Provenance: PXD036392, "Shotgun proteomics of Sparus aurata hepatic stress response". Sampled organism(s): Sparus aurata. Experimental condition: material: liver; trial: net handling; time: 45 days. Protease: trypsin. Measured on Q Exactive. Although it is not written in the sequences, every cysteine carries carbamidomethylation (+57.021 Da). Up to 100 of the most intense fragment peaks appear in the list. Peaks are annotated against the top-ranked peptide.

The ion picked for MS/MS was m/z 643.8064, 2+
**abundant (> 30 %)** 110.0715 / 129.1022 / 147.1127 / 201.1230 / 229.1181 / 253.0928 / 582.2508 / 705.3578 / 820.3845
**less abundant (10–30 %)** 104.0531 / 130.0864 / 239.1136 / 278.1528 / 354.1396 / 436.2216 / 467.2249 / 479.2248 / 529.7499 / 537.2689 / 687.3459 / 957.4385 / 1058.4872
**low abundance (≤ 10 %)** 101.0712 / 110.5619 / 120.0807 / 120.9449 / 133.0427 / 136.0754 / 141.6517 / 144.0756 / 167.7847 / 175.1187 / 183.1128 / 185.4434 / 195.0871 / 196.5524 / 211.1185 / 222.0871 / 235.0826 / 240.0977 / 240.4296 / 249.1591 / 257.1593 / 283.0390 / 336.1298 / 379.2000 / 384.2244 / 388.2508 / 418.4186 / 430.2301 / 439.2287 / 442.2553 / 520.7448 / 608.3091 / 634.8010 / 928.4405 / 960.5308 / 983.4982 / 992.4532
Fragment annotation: y1 +K 147.1127; y2 +M 278.1528; y3 +T 379.2000; y4 +G 436.2216; y5 +T 537.2689; y6 +A 608.3091; y7 +P 705.3578; y8 +D 820.3845; y9 +H 957.4385; y9^2 479.2248; y10 +T 1058.4872; y10^2 529.7499; b2 +DI 229.1181; b4 +TH 467.2249; b5 +D 582.2508; y1-H2O 129.1022; y1-NH3 130.0864; y7-H2O 687.3459; y10-H2O^2 520.7448; a2 201.1230; a4 439.2287; prec-H2O^2 634.8010; internal TH-CO 211.1185; internal TH 239.1136; internal HD 253.0928; internal THD-H2O 336.1298; internal THD 354.1396; M immonium 104.0531; H immonium 110.0715
Top hit: DITHDPATGTMK
ID confidence: near certain, 99%
Modifications: none | Molecular formula: C53H87N15O20S | Calculated monoisotopic mass: 1285.5973 Da | Precursor error: +0.8 ppm | Explained intensity: 82% | Bond coverage: 10 of 11 | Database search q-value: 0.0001 | Protein: Cellular retinoic acid-binding protein 1 (rbp5, A0A671WK85) | Measured neutral mass: 1285.598 Da